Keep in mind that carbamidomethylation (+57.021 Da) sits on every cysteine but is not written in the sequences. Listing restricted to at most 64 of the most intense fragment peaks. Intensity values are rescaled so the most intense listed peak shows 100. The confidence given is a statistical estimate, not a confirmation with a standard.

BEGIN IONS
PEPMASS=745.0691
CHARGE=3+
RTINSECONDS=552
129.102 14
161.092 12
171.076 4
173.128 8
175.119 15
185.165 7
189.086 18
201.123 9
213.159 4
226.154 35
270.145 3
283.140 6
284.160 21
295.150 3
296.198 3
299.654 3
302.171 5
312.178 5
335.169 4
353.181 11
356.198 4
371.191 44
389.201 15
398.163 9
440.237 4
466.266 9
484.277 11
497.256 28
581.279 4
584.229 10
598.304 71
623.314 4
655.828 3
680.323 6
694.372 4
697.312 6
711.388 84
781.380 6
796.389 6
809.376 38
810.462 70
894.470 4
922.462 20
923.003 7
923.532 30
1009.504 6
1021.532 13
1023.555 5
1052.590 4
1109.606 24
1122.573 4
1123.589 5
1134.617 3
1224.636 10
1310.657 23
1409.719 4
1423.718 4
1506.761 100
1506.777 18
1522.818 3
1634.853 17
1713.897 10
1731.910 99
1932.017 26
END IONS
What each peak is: {"a2": 161.092, "b2-18": 171.076, "internal-SI-28": 173.128, "y1": 175.119, "internal-IV-28": 185.165, "b2": 189.086, "internal-SI": 201.123, "internal-IV": 213.159, "internal-PK": 226.154, "internal-PGQ": 283.140, "b3-18": 284.160, "y2-17": 295.150, "y5^2+": 299.654, "b3": 302.171, "y2": 312.178, "y6^2+": 356.198, "b4-18": 371.191, "b4": 389.201, "internal-PGQD": 398.163, "y3": 440.237, "b5-18": 484.277, "y4": 497.256, "y5-17": 581.279, "internal-PGQDGE": 584.229, "y5": 598.304, "internal-PKPGQD": 623.314, "b13^2+": 655.828, "y6-17": 694.372, "y6": 711.388, "y7": 810.462, "y17^2+": 923.003, "y8": 923.532, "b20-17^2+": 1021.532, "y9": 1052.590, "y10": 1109.606, "y11": 1224.636, "b13": 1310.657, "y13": 1409.719, "b14": 1423.718, "y14": 1506.761, "b15": 1522.818, "y15": 1634.853, "y16-18": 1713.897, "y16": 1731.910, "y18": 1932.017}
Proposed sequence: TSISIPKPGQDGEIVITGQHR
Probability: 0.99
Explained intensity: 84%; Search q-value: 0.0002; Residues whose order the peaks leave open: T1-S2, G9-Q10

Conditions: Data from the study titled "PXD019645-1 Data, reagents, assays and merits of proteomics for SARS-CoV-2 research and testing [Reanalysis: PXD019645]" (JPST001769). Peptides were produced with trypsin as the protease. Run on Orbitrap Fusion Lumos.